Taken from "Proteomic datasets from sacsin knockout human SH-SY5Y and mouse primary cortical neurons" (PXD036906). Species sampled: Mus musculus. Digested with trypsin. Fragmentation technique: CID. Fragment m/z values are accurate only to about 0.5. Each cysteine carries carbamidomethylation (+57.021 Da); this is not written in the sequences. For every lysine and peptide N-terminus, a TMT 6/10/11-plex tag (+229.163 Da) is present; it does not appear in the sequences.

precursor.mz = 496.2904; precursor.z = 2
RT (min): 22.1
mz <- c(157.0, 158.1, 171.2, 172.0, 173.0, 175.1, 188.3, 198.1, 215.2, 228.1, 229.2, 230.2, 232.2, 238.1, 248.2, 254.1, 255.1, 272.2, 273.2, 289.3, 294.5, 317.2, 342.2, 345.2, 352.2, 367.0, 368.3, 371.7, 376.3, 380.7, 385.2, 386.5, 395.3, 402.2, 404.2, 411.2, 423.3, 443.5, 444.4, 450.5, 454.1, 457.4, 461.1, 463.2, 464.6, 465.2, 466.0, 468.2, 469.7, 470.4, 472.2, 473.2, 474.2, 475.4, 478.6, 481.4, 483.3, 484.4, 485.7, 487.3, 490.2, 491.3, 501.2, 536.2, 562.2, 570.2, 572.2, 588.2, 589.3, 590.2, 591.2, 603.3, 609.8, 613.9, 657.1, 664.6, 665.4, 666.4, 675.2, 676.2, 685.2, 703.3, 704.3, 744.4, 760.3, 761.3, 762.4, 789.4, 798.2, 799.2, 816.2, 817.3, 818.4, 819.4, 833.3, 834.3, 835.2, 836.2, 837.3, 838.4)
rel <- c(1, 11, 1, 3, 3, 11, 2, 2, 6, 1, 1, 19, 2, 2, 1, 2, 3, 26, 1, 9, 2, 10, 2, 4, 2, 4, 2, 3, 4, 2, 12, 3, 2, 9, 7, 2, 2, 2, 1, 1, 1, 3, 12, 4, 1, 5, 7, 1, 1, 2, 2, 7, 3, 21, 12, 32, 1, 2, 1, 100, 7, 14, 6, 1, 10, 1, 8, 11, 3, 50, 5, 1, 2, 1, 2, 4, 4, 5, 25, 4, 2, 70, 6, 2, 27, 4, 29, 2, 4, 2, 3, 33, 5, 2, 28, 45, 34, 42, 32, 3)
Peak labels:
175.1  y1
402.2  y4
501.2  y5
588.2  y6
675.2  y7
317.2  b1
404.2  b2
491.3  b3
590.2  b4
703.3  b5
760.3  b6
817.3  b7
385.2  y4-NH3
473.2  b3-H2O
572.2  b4-H2O
463.2  a3
562.2  a4
487.3  prec-H2O^2
474.2  b3-H2O 13C
589.3  y6 13C
591.2  b4 13C
676.2  y7 13C
704.3  b5 13C
761.3  b6 13C
818.4  b7 13C
Candidate: SSSVLGGR, secure, 99%
Formula: C38[13C]4H75N12[15N]O14
Theoretical neutral mass: 990.5661 Da
Error: +0.1 ppm
Matched intensity: 47%
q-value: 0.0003
Taxon: Mus musculus
Stretches of unproven order: none